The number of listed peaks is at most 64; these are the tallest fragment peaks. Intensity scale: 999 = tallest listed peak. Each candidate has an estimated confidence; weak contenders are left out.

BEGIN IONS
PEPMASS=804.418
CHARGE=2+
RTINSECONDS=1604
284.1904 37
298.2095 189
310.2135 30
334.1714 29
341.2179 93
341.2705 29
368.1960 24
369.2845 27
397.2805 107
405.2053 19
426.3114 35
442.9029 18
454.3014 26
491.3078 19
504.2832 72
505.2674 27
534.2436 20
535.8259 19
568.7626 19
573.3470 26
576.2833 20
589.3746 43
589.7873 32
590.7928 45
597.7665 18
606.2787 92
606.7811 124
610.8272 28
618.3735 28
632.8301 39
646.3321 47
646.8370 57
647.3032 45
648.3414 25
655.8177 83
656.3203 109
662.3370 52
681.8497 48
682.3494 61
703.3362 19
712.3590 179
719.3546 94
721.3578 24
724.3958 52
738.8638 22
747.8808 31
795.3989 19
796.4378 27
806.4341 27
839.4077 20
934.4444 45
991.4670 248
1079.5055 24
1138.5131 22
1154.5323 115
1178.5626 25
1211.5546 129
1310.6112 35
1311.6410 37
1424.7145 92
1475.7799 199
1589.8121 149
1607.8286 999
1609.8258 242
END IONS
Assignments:
m/z 662.3370: y6
m/z 719.3546: y7
m/z 934.4444: y9
m/z 991.4670: y10
m/z 1154.5323: y11
m/z 1211.5546: y12
m/z 606.2787: y12²⁺
m/z 1310.6112: y13
m/z 655.8177: y13²⁺
m/z 712.3590: y14²⁺
m/z 747.8808: y15²⁺
m/z 298.2095: b3
m/z 397.2805: b4
m/z 454.3014: b5
m/z 646.3321: b13²⁺
m/z 681.8497: b14²⁺
m/z 1475.7799: b15
m/z 568.7626: y11-H2O²⁺
m/z 597.7665: y12-NH3²⁺
m/z 647.3032: y13-NH3²⁺
m/z 738.8638: y15-H2O²⁺
m/z 369.2845: a4
m/z 795.3989: parent-H2O²⁺
m/z 1607.8286: parent
m/z 341.2179: int AIVG
m/z 606.7811: y12²⁺ isotope
m/z 646.8370: b13²⁺ isotope
m/z 656.3203: y13²⁺ isotope
m/z 682.3494: b14²⁺ isotope
Hits:
#1 IAIVGYGSQGHAHALN (firm, 99%)
Formula: C71H110N22O21 | Calculated monoisotopic mass: 1606.8216 Da | Explained intensity: 70% | Bond coverage: 12 of 15 | Protein match: Ketol-acid reductoisomerase (NADP(+)) (ilvC, B8GXW2) | Residues: 19-34 | Species: Caulobacter vibrioides | Neutral mass: 1606.821 Da

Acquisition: This sample is of Caulobacter vibrioides NA1000 origin. Sample details: strain: NA1000; medium: PYE. The enzyme used for digestion was trypsin. Data acquired on timsTOF Pro.